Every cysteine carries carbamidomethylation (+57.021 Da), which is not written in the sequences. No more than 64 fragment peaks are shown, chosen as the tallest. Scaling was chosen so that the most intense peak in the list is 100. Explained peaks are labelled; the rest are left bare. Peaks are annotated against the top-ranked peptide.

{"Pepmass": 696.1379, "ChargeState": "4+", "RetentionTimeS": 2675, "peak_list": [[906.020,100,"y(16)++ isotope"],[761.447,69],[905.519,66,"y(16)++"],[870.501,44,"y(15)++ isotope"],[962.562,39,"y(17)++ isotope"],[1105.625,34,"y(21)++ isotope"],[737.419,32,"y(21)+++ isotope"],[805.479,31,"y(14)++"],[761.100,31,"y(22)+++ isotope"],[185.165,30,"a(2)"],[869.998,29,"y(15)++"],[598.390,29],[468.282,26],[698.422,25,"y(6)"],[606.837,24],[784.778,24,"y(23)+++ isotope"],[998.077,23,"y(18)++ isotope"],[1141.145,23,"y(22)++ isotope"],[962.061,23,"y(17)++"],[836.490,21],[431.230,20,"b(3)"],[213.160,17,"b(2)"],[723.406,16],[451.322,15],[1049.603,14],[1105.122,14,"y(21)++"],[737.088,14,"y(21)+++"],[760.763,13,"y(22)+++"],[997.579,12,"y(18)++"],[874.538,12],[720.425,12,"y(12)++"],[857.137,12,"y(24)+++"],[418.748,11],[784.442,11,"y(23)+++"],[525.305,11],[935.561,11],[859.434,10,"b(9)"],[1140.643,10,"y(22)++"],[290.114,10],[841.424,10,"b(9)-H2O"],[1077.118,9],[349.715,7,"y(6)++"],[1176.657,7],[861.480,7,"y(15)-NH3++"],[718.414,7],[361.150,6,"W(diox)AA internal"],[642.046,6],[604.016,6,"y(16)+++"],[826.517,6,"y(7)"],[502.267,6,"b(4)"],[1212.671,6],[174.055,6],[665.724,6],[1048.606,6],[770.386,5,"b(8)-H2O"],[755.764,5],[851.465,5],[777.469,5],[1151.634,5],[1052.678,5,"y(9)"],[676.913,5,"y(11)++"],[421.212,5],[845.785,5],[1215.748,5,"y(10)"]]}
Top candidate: VLW(diox)AAGGTAIAEGISHYILKPLIAER
Certainty: fairly high, 90%
Calculated mass: 2780.5225 Da; Intensity explained: 69%; Bonds covered: 15 of 25; From protein: Undecaprenyl-diphosphatase BcrC (bcrC, A0A0D8FUM3); Position in protein: 65-90; Species: Ferrimicrobium acidiphilum; Residues whose order the peaks leave open: V1-L2, G6-T8, G13-I14, P21-R26

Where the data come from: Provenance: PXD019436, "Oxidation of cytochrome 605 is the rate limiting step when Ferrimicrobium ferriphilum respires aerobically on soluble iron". This one is from Ferrimicrobium acidiphilum DSM 19497. Experimental condition: strain: DSM 19497; material: cells. Proteins were proteolysed with trypsin. Fragment spectra were generated by HCD and measured on Orbitrap Fusion.